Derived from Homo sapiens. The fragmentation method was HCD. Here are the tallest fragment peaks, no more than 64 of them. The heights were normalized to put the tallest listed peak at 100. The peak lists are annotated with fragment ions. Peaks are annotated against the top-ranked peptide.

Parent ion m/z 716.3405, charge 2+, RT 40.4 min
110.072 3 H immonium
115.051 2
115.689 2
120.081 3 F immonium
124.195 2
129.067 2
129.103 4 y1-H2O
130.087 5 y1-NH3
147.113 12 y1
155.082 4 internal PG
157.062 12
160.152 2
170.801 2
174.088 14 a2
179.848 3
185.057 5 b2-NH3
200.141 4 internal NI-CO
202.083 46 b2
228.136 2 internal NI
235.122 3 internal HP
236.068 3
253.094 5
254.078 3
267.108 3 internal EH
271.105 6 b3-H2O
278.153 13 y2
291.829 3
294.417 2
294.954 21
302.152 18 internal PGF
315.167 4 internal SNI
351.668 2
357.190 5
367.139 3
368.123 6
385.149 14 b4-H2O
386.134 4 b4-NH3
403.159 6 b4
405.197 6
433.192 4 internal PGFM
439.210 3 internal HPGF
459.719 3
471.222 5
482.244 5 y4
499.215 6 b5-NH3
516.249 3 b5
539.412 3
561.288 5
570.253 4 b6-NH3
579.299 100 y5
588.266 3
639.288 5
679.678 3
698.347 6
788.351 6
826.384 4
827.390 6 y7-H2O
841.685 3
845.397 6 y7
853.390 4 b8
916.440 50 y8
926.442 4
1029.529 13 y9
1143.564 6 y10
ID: NSSNIAEHPGFMK, 99%
Chemical formula: C61H94N18O20S | Precursor error: +3.6 ppm | Intensity explained: 74% | Backbone bonds with an ion: 9 of 12 | Protein match: CCR4-NOT transcription complex subunit 10 (CNOT10, Q9H9A5) | Location: 274-286 | Species: Homo sapiens | Observed mass: 1430.666 Da | Order taken from the database: N1-S2, E7-H8, G10-F11